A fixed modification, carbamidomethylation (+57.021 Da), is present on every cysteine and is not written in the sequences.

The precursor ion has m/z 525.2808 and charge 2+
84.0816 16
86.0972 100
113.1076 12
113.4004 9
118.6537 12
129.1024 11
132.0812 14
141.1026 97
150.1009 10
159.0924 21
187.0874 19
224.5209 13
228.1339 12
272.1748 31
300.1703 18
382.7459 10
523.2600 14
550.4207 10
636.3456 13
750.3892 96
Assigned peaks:
y4: 523.2600
y5: 636.3456
y6: 750.3892
b2: 300.1703
a2: 272.1748
int(NL): 228.1339
Imm-L/I: 86.0972
Imm-W: 159.0924
Rank 1: LWNLNAYR
Confidence: fairly high
Runners-up: none close
PTMs: none
Molecular formula: C49H72N14O12
Error: +1.6 ppm
Matched intensity: 57%
Bond coverage: 3 of 7
Precursor neutral mass: 1048.547 Da

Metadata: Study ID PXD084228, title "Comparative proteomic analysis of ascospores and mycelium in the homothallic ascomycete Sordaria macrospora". Material from Sordaria macrospora was analysed. The sample: genotype: wild type; medium: SWG medium. Proteins were proteolysed with trypsin. Mass spectrometer: Q Exactive HF. Fragmentation method: HCD.